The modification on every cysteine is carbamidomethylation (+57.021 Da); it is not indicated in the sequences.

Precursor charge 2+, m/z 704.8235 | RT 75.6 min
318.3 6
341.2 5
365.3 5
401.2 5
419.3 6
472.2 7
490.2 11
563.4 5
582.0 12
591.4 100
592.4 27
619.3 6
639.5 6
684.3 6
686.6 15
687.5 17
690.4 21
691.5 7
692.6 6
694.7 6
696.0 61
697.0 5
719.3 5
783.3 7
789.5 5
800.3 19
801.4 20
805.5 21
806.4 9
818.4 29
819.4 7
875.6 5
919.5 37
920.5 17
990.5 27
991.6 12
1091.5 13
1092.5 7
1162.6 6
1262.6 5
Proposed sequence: MDATANDVPEAFK
ID confidence: 99%
Mods: none
Formula: C60H93N15O22S
Monoisotopic mass: 1407.6340 Da
Error: -1.1 ppm
Bond coverage: 10 of 12
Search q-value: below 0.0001
Identified fragments: 318.3 [b3] | 365.3 [y3] | 401.2 [b4-18] | 419.3 [b4] | 472.2 [b5-18] | 490.2 [b5] | 582.0 [y11(2+)] | 591.4 [y5] | 592.4 [y5 13C] | 639.5 [y12(2+)] | 690.4 [y6] | 691.5 [y6 13C] | 696.0 [precursor-18(2+)] | 719.3 [b7] | 800.3 [b8-18] | 801.4 [b8-17] | 805.5 [y7] | 806.4 [y7 13C] | 818.4 [b8] | 819.4 [b8 13C] | 919.5 [y8] | 920.5 [y8 13C] | 990.5 [y9] | 991.6 [y9 13C] | 1091.5 [y10] | 1092.5 [y10 13C] | 1162.6 [y11] | 1262.6 [b12]

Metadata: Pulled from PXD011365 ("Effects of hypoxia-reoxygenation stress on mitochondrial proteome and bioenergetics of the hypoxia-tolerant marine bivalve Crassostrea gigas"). The analysed material came from Magallana gigas. Experimental condition: material: gill mitochondria; extract: phosphoprotein-enriched mitochondrial proteins. Proteins were proteolysed with trypsin. The experiment used CID for fragmentation. The fragment scans are low resolution (about ±0.5 m/z).